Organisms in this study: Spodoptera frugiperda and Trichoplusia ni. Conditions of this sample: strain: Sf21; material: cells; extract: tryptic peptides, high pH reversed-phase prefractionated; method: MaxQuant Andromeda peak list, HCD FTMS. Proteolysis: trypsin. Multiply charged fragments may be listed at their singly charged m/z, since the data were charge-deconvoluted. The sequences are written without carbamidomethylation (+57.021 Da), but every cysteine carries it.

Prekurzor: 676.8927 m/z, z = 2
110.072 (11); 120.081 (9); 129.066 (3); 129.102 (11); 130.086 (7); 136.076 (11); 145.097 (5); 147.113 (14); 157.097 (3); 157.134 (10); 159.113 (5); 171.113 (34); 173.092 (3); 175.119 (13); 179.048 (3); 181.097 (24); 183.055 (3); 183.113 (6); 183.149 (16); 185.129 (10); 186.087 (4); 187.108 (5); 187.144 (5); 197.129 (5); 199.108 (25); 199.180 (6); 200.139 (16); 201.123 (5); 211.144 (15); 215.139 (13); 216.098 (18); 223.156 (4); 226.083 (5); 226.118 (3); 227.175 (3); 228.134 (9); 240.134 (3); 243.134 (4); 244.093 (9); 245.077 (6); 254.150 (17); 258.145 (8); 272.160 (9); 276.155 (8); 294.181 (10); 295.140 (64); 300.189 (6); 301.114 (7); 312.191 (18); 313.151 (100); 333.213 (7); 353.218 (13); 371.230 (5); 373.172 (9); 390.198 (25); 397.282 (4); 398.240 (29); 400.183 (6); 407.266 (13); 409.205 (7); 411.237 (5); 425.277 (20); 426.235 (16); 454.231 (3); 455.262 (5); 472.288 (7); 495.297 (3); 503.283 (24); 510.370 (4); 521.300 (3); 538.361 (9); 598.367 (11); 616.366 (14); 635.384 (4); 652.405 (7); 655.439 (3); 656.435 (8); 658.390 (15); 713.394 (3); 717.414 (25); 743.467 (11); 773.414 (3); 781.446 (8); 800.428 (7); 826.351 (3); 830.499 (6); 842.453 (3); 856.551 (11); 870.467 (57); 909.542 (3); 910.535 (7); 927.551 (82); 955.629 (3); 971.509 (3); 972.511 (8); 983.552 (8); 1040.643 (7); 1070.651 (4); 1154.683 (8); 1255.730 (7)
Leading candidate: PTNLPITLLNEK (high)
Elemental formula: C61H105N15O19
Monoisotopic mass: 1351.7711 Da
Precursor mass error: -0.2 ppm
Explained intensity: 63%
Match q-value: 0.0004
Measured neutral mass: 1351.771 Da
Residues the ladder does not order: none
Annotated peaks: 129.102: y1-H2O, 130.086: y1-NH3, 147.113: y1, 171.113: a2, 181.097: b2-H2O, 183.149: LP-CO internal, 187.144: IT-CO internal, 197.129: IT-H2O internal, 199.108: b2, 199.180: LL-CO internal, 200.139: NL-CO internal, 211.144: LP internal, 215.139: IT internal, 216.098: TN internal, 226.083: NE-H2O internal, 227.175: LL internal, 228.134: NL internal, 244.093: NE internal, 258.145: y2-H2O, 276.155: y2, 294.181: PIT-H2O internal, 295.140: b3-H2O, 312.191: PIT internal, 313.151: b3, 373.172: y3-NH3, 390.198: y3, 398.240: a4, 409.205: b4-NH3, 425.277: LPIT internal, 426.235: b4, 503.283: y4, 538.361: PITLL internal, 616.366: y5, 652.405: PITLLN internal, 717.414: y6, 830.499: y7, 909.542: y8-H2O, 927.551: y8, 1040.643: y9, 1154.683: y10, 1255.730: y11